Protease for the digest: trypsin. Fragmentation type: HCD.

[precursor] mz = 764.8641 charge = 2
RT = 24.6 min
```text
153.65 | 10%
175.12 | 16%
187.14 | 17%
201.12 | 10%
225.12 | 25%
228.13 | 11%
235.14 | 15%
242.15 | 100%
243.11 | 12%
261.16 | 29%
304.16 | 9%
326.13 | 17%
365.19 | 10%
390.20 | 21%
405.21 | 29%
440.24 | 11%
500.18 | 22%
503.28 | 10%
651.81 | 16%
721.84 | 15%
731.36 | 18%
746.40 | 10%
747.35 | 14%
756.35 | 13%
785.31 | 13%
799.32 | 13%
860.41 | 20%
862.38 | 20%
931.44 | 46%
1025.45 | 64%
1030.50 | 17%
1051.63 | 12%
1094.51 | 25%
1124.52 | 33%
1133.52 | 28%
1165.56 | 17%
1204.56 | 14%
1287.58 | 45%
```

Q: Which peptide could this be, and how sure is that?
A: IQYVYDDEIENK
Confidence in the match: firm, 99%

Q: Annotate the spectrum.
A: 261.16 is y2 | 390.20 is y3 | 503.28 is y4 | 747.35 is y6 | 862.38 is y7 | 1025.45 is y8 | 1124.52 is y9 | 1287.58 is y10 | 242.15 is b2 | 405.21 is b3 | 225.12 is b2-NH3 | 756.35 is prec-NH3²⁺

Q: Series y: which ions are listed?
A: y2, y3, y4, y6, y7, y8, y9 and y10.

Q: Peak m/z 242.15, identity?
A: The peak at m/z 242.15 is b2: the first 2 residues (IQ), charge 1+.

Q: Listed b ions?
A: b2 and b3.

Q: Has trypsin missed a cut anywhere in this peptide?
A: It has none.